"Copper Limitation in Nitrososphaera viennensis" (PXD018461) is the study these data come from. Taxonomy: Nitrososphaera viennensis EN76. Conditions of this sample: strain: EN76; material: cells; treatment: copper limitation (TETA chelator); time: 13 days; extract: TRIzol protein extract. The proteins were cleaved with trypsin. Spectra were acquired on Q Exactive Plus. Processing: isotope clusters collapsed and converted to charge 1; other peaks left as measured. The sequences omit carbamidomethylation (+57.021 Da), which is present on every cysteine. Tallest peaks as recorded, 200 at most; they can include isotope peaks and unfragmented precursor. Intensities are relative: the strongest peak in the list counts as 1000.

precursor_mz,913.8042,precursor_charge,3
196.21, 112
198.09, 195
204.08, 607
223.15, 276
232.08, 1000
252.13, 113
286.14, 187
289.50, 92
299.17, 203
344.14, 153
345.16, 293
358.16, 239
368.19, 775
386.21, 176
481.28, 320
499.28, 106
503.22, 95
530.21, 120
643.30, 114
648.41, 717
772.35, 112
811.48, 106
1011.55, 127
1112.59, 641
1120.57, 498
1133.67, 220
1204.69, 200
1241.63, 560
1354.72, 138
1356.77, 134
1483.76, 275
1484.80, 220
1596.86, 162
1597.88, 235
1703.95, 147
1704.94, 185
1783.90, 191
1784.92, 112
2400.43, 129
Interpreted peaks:
- 204.08: a2
- 232.08: b2
- 299.17: int(AIGG)
- 345.16: b3
- 1112.59: y21++
- 1133.67: y10
- 1703.95: y16
- 1704.94: y16 M+1
Assignment: CAIGGGTFSANPATMVAGLATLDFLRK
Estimated confidence: tentative
Measured neutral mass: 2738.391 Da